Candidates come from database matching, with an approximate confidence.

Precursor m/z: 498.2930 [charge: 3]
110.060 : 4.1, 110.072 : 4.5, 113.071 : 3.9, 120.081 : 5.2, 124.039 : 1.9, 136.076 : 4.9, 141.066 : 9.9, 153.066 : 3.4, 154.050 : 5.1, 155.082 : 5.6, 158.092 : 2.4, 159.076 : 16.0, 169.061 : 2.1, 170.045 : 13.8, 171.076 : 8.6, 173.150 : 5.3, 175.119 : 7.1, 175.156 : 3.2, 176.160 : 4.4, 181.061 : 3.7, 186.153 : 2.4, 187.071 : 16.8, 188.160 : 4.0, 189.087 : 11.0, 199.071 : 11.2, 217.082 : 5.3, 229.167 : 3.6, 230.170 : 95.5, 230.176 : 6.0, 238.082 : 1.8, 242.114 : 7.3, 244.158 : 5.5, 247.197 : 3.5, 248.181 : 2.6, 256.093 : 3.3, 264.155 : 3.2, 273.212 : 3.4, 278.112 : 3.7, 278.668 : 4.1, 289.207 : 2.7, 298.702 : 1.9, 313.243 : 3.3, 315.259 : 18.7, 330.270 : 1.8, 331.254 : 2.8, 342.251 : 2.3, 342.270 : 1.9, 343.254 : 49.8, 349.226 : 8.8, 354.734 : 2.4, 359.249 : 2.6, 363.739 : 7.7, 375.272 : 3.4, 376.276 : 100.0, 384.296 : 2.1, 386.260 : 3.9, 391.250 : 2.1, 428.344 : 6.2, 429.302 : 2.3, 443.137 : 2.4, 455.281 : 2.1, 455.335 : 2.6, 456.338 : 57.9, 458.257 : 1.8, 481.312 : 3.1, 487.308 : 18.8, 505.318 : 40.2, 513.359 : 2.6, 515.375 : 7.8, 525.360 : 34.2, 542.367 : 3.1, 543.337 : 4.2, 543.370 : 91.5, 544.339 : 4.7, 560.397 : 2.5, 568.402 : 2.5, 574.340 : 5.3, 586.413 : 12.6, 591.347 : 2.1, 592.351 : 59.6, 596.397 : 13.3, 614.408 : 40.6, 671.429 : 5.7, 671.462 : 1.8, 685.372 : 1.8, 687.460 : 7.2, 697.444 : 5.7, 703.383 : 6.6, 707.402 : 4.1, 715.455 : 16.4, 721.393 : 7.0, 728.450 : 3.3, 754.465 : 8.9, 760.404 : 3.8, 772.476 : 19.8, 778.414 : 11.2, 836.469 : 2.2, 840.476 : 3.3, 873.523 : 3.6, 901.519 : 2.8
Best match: [TMT6plex]-LLSATGESEK[TMT6plex] - confident, 99%
PTMs: a TMT 6/10/11-plex tag on the N-terminus and a TMT 6/10/11-plex tag on K10 | Elemental formula: C59[13C]8H115N13[15N]2O22 | Precursor mass error: +1.4 ppm | Bonds covered: 9 of 9 | Observed mass: 1491.857 Da | Order not fixed by the main ion series: none
Fragment ions: 141.066 [internal SA-H2O], 159.076 [internal SA], 169.061 [internal GE-H2O], 187.071 [internal GE], 189.087 [internal ES-CO], 199.071 [internal ES-H2O], 217.082 [internal ES], 230.170 [intact tag], 244.158 [y2-H2O 2+], 315.259 [a1], 343.254 [b1], 359.249 [y1-NH3], 376.276 [y1], 428.344 [a2], 456.338 [b2], 487.308 [y2-H2O], 505.318 [y2], 515.375 [a3], 525.360 [b3-H2O], 543.370 [b3], 574.340 [y3-H2O], 586.413 [a4], 592.351 [y3], 596.397 [b4-H2O], 614.408 [b4], 687.460 [a5], 697.444 [b5-H2O], 703.383 [y4-H2O], 715.455 [b5], 721.393 [y4], 754.465 [b6-H2O], 760.404 [y5-H2O], 772.476 [b6], 778.414 [y5], 873.523 [a7], 901.519 [b7]

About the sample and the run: The sample was taken from Homo sapiens. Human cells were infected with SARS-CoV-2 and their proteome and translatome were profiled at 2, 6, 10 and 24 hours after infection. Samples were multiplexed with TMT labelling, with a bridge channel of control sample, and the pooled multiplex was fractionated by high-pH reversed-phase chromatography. The digestion used trypsin. For these measurements the instrument was Q Exactive HF and fragmentation was done by HCD.